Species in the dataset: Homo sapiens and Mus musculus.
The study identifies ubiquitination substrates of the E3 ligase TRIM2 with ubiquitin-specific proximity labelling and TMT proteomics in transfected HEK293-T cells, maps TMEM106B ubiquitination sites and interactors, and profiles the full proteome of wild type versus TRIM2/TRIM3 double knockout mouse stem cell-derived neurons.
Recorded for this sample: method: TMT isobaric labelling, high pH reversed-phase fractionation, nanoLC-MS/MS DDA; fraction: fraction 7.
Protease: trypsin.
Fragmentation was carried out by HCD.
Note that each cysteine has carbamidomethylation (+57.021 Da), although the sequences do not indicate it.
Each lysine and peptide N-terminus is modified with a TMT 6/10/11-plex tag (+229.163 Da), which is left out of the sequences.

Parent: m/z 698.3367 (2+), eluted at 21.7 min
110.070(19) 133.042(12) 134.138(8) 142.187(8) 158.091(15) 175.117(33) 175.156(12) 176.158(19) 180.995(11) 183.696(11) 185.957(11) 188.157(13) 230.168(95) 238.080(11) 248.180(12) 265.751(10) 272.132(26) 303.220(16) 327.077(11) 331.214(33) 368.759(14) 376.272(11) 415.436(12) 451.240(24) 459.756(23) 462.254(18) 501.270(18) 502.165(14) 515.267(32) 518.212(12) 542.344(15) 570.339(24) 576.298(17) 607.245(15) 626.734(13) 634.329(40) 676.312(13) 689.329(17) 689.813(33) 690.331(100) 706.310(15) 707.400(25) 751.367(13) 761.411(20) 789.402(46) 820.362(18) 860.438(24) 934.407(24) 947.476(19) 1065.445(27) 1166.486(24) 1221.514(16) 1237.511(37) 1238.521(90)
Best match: TMNNVASCNR
Confidence in the match: firm
Cleavages seen: 8 of 9
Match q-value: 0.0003
Protein match: TRAF-type zinc finger domain-containing protein 1 (Trafd1, Q3UDK1)
Neutral mass: 1394.659 Da
Peak labels:
110.070(19) [?] 133.042(12) [Imm-C(cam)] 134.138(8) [?] 142.187(8) [?] 158.091(15) [y1-17] 175.117(33) [y1] 175.156(12) [?] 176.158(19) [?] 180.995(11) [?] 183.696(11) [?] 185.957(11) [?] 188.157(13) [?] 230.168(95) [whole tag] 238.080(11) [?] 248.180(12) [?] 265.751(10) [?] 272.132(26) [y2-17] 303.220(16) [a1] 327.077(11) [?] 331.214(33) [b1] 368.759(14) [?] 376.272(11) [?] 415.436(12) [?] 451.240(24) [?] 459.756(23) [?] 462.254(18) [b2] 501.270(18) [?] 502.165(14) [?] 515.267(32) [?] 518.212(12) [y4-18] 542.344(15) [?] 570.339(24) [?] 576.298(17) [b3] 607.245(15) [?] 626.734(13) [?] 634.329(40) [?] 676.312(13) [?] 689.329(17) [p-18^2] 689.813(33) [p-17^2] 690.331(100) [b4] 706.310(15) [?] 707.400(25) [?] 751.367(13) [?] 761.411(20) [a5] 789.402(46) [b5] 820.362(18) [y7] 860.438(24) [b6] 934.407(24) [y8] 947.476(19) [b7] 1065.445(27) [y9] 1166.486(24) [?] 1221.514(16) [?] 1237.511(37) [?] 1238.521(90) [?]